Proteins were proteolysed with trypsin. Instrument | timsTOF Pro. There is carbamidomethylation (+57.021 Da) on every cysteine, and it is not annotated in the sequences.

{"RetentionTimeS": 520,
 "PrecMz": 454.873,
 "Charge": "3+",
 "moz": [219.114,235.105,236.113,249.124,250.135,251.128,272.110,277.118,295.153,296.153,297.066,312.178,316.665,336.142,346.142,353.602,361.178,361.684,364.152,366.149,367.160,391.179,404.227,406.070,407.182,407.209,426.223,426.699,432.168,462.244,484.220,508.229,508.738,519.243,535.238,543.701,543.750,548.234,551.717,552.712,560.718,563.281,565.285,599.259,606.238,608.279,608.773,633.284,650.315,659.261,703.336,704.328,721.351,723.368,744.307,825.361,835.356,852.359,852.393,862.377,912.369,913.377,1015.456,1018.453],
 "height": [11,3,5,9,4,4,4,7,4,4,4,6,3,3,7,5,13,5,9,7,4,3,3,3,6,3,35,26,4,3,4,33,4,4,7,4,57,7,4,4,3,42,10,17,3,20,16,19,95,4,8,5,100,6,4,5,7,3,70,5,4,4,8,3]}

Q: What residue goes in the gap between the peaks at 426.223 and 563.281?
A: The difference is 137.058, which corresponds to histidine (H), residue mass 137.059.

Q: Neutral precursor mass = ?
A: A neutral mass of 1361.597 Da follows from (m/z − 1.00728) × 3.

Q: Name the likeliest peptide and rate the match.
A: FEAYMASHNHR, 0.99

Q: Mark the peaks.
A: a2 (249.124); b2 (277.118); y2-NH3 (295.153); y2 (312.178); internal EAY-H2O (346.142); y6++ (361.178); internal EAY (364.152); internal AYM (366.149); y3 (426.223); y7++ (426.699); y8++ (508.229); y9-NH3++ (535.238); y9++ (543.750); y4 (563.281); y5-NH3 (633.284); y5 (650.315); y6-H2O (703.336); y6-NH3 (704.328); y6 (721.351); y7-NH3 (835.356); y7 (852.393); y8 (1015.456)

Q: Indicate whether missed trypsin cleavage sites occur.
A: None present.

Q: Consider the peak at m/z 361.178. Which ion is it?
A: Ion: y6++. m/z: 361.178. Corresponds to the last 6 residues (ASHNHR), charge 2+.